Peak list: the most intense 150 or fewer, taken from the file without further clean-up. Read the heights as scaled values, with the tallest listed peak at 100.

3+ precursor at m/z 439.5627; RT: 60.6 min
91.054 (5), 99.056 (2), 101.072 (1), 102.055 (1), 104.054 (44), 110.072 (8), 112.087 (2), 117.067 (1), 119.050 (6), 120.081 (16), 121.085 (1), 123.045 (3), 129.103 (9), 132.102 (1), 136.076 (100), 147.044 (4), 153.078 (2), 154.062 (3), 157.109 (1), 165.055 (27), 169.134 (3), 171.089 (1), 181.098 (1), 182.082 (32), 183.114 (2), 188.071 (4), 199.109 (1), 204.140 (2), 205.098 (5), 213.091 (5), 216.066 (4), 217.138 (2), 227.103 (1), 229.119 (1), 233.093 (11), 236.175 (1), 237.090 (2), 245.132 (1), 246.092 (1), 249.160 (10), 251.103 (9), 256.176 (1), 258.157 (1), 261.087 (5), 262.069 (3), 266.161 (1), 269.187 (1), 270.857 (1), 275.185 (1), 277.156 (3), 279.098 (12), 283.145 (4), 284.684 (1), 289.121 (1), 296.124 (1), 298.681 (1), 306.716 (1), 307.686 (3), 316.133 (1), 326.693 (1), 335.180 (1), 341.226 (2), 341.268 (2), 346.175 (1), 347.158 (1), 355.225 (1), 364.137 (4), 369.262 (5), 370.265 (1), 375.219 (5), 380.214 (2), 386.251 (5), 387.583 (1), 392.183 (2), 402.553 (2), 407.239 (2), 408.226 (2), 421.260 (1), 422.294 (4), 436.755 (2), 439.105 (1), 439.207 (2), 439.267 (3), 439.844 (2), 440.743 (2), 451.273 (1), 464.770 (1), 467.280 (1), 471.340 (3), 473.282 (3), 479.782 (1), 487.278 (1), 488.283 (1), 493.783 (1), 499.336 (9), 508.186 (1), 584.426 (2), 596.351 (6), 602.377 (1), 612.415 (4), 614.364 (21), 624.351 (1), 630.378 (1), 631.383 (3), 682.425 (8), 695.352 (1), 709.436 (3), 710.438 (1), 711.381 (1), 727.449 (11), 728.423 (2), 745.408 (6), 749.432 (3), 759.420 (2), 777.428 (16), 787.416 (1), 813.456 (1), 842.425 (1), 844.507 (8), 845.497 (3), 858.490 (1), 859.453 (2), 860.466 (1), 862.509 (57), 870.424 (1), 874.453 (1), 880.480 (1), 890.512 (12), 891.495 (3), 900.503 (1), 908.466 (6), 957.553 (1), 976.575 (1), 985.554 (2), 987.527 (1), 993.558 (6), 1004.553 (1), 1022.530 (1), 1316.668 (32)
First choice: RTKIDYLMNY
How sure: confident, 99%
Chemical formula: C59H93N15O17S | Error: +5.2 ppm | Share of listed intensity explained: 48% | Cleavages seen: 8 of 9 | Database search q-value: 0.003 | Protein: Phospholipid-transporting ATPase IC (ATP8B1, O43520) | Organism: Homo sapiens
What each peak is: 182.082: y1; 296.124: y2; 258.157: b2; 386.251: b3; 499.336: b4; 614.364: b5; 307.686: b5++; 777.428: b6; 890.512: b7; 279.098: y2-NH3; 596.351: b5-H2O; 298.681: b5-H2O++; 759.420: b6-H2O; 380.214: b6-H2O++; 436.755: b7-H2O++; 471.340: a4; 749.432: a6; 1316.668: prec; 217.138: int(LM-CO); 229.119: int(ID); 245.132: int(LM); 246.092: int(MN); 249.160: int(YL-CO); 277.156: int(YL); 392.183: int(IDY); 104.054: M immonium; 112.087: R-NH3 immonium; 136.076: Y immonium

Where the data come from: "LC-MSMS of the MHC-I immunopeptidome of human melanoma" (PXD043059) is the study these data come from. The sample originates from Homo sapiens. The spectra come from peptides that were not subjected to protease digestion. Mass spectrometer used: orbitrap.